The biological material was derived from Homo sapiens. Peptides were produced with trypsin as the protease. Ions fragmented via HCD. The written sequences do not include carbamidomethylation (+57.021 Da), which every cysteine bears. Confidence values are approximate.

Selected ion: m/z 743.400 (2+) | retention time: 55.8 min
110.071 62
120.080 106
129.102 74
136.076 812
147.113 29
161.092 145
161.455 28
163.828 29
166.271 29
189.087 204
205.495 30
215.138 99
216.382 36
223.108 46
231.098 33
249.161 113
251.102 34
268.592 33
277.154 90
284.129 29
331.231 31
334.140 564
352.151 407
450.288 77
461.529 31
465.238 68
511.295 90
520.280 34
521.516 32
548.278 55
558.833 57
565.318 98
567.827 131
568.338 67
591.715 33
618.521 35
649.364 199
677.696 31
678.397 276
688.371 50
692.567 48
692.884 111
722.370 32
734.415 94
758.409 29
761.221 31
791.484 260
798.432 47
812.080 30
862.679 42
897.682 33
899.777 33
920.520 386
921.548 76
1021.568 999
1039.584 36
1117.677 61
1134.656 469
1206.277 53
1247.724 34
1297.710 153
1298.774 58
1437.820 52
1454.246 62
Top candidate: TSYLTELIDRFK (very strong)
Explained intensity: 79%
Protein: Serine/threonine-protein kinase 26 (STK26, Q9P289)
Identified fragments: imm(F) 120.080, y1-H2O 129.102, imm(Y) 136.076, y1 147.113, a2 161.092, b2 189.087, int. LT 215.138, int. SY-CO 223.108, int. TE 231.098, int. SY 251.102, y2-NH3 277.154, b3-H2O 334.140, b3 352.151, y3 450.288, b4 465.238, y8(2+) 511.295, b5-H2O 548.278, y9-H2O(2+) 558.833, y4 565.318, y9(2+) 567.827, y10(2+) 649.364, y5 678.397, y11(2+) 692.884, y6 791.484, y7 920.520, y8 1021.568, y9 1134.656, y10 1297.710